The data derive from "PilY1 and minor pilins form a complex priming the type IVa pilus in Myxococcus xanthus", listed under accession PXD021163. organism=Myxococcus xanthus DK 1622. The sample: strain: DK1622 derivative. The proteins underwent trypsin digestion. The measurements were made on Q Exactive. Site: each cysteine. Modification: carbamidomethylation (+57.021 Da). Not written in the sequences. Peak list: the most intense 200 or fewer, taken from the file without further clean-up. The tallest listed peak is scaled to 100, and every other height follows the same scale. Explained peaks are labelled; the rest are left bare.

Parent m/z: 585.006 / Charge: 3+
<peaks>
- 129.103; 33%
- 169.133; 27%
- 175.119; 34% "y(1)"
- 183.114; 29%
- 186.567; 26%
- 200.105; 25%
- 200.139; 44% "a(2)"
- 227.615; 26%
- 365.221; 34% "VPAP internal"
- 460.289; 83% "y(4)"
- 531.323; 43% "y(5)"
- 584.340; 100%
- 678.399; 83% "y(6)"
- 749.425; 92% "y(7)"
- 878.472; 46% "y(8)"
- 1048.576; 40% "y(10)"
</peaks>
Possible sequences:
- QVPAPVLGLEAFASVVR, 90%
Molecular formula: C81H133N21O22 | Theoretical neutral mass: 1751.9934 Da | Explained intensity: 65% | Protein match: Thiamine-phosphate synthase (thiE, Q1D282) | Protein positions: 144-160 | Taxon: Myxococcus xanthus | Precursor neutral mass: 1751.996 Da | Order not fixed by the main ion series: Q1-L7, G8-L9, S14-V16